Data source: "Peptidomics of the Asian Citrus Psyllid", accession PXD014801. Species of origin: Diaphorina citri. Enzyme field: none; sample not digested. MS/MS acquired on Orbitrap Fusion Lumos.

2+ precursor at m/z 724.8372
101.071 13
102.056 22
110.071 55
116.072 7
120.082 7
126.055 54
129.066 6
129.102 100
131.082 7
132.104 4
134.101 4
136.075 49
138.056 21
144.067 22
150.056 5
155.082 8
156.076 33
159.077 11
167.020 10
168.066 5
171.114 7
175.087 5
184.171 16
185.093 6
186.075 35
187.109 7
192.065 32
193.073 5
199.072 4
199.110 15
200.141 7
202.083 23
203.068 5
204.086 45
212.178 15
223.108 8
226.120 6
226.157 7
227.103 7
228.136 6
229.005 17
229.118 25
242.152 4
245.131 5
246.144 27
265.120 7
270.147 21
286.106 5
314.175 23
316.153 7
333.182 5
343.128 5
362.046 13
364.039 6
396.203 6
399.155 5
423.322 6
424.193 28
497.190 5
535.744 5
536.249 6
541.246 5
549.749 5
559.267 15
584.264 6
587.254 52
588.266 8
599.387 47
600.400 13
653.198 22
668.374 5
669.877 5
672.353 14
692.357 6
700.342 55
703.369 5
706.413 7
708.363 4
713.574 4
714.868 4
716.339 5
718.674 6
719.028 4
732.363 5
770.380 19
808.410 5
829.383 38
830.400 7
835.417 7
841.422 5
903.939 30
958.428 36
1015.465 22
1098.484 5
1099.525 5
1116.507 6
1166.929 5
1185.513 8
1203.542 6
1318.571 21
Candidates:
1) GTQHYIEEGTSNL (prob. 0.99)
Formula: C61H93N17O24 | Explained intensity: 35% | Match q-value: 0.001 | Protein: Pollen-specific leucine-rich repeat extensin-like protein 2 (LOC103505110, A0A3Q0IJE5) | Position in protein: 184-196 | Neutral mass: 1447.660 Da | Order taken from the database: G1-T2, Q3-H4
Peaks accounted for: {"Imm-Q": 101.071, "Imm-E": 102.056, "Imm-H": 110.071, "a2": 131.082, "y1": 132.104, "Imm-Y": 136.075, "b2": 159.077, "y2-H2O": 228.136, "y2-NH3": 229.118, "y2": 246.144, "y3-NH3": 316.153, "y3": 333.182, "a4": 396.203, "b4": 424.193, "b10-H2O²⁺": 549.749, "a5": 559.267, "b5": 587.254, "b6": 700.342, "b7": 829.383, "b8": 958.428, "b9": 1015.465, "b10-H2O": 1098.484, "b10": 1116.507, "b11-H2O": 1185.513, "b11": 1203.542}